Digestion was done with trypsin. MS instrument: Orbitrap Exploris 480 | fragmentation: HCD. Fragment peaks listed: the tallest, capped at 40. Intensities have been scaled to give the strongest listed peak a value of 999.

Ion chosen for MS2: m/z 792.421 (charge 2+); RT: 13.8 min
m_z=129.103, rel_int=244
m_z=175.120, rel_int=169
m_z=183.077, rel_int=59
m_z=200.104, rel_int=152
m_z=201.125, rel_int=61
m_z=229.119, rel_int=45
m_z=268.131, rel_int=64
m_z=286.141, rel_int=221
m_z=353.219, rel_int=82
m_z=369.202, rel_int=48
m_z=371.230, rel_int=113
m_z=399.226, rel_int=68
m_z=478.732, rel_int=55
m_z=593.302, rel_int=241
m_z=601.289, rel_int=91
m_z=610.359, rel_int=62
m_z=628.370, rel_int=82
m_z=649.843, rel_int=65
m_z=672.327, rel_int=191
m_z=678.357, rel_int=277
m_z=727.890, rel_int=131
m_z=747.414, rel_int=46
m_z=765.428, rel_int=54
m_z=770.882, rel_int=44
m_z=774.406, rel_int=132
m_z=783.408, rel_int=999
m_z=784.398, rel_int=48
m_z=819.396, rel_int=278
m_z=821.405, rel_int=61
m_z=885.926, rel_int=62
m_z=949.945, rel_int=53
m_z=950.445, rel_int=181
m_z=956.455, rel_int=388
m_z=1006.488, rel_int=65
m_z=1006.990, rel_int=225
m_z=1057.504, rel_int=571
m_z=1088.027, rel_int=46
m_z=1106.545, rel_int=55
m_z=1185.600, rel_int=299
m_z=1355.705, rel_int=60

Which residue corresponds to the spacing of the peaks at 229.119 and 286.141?
With a residue mass of 57.021, glycine (G) matches the gap of 57.022.

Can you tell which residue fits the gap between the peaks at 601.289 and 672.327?
The spacing of 71.038 matches alanine (A), whose residue mass is 71.037.

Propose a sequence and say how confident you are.
1. EVGIKTHFATMGHR (probable, 90%)

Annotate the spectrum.
783.41 is precursor-H2O(2+); 1057.50 is y9; 956.46 is y8; 1185.60 is y10; 819.40 is y7; 678.36 is y12(2+); 593.30 is y10(2+); 286.14 is b3; 672.33 is y6; 175.12 is y1; 727.89 is y13(2+); 371.23 is a4; 601.29 is y5; 628.37 is b6; 399.23 is b4; 649.84 is y11(2+); 268.13 is b3-H2O; 610.36 is b6-H2O; 201.13 is a2; 1355.71 is y12; 478.73 is y8(2+); 765.43 is b7; 369.20 is y3; 747.41 is b7-H2O; 229.12 is b2

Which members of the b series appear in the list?
b2, b3, b4, b6 and b7.

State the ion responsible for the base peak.
The signal at m/z 783.408 corresponds to precursor-H2O(2+), namely the whole peptide after loss of water.